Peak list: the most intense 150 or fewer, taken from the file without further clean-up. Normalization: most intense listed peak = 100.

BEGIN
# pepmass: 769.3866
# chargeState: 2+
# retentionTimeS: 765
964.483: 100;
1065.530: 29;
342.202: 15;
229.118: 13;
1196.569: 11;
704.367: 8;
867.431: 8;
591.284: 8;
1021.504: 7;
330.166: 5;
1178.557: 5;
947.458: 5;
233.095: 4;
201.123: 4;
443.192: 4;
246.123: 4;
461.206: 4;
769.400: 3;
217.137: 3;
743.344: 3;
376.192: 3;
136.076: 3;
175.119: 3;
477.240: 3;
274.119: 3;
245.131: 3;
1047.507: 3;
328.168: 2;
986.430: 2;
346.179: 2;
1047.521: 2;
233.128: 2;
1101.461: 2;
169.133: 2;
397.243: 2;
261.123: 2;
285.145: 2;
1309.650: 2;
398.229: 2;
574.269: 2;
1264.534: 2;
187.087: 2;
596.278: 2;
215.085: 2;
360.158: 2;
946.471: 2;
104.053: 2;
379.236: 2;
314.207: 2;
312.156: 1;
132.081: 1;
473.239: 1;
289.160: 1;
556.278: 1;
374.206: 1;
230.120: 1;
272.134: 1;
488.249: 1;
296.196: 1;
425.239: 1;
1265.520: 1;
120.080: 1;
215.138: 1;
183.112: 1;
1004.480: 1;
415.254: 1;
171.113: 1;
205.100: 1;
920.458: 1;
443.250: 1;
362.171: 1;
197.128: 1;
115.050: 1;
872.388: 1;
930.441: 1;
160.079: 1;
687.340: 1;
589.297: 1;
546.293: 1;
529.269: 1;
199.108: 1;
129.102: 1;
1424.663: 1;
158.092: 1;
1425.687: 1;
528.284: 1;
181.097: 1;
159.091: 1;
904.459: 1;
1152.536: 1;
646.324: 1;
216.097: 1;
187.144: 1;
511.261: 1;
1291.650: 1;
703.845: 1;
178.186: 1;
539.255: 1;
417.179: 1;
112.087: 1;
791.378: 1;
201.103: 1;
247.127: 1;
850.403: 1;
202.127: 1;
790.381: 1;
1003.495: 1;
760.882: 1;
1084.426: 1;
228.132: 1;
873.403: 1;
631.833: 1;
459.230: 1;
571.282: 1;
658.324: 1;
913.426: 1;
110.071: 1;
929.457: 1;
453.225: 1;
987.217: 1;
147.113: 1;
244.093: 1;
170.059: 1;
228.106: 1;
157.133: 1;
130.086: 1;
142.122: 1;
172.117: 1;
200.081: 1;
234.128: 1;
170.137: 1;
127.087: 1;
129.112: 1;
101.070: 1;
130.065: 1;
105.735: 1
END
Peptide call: LDLMTPYLNTSNR
Assignment confidence: confident
Competing matches: none
Modified residues: none
Formula: C66H108N18O22S
Theoretical neutral mass: 1536.7606 Da
Precursor mass error: -1.3 ppm
Intensity explained: 76%
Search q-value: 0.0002
Stretches of unproven order: L1-D2
Identified fragments:
y_8: 964.483
y_9: 1065.530
b_3: 342.202
b_2: 229.118
y_10: 1196.569
y_6: 704.367
y_7: 867.431
y_5: 591.284
y_10-H2O: 1178.557
y_8-NH3: 947.458
int. MT: 233.095
a_2: 201.123
int. DLMT: 461.206
int. LM-CO: 217.137
y_3: 376.192
imm. Y: 136.076
y_1: 175.119
y_4: 477.240
int. LM: 245.131
int. LMT-H2O: 328.168
int. LMT: 346.179
y_9-H2O: 1047.521
int. PY-CO: 233.128
int. PY: 261.123
y_11: 1309.650
int. MT-H2O: 215.085
int. DLM: 360.158
y_8-H2O: 946.471
imm. M: 104.053
a_3: 314.207
b_4: 473.239
y_2: 289.160
b_5-H2O: 556.278
int. PYL: 374.206
b_2 iso1: 230.120
y_2-NH3: 272.134
int. PYLN: 488.249
int. TP-CO: 171.113
int. MT-CO: 205.100
int. TPY: 362.171
y_6-NH3: 687.340
int. PYLNT: 589.297
int. TP: 199.108
y_1-NH3: 158.092
int. TP-H2O: 181.097
y_11-H2O++: 646.324
int. NT: 216.097
y_11-H2O: 1291.650
y_12-H2O++: 703.845
imm. R-NH3: 112.087
y_7-NH3: 850.403
a_2 iso1: 202.127
int. LN: 228.132
y_4-H2O: 459.230
int. TP-CO iso1: 172.117
int. PY-CO iso1: 234.128
imm. R: 129.112

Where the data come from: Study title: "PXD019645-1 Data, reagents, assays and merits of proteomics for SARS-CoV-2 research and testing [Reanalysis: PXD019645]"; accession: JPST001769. Proteins were digested with trypsin. MS/MS acquired on Orbitrap Fusion Lumos.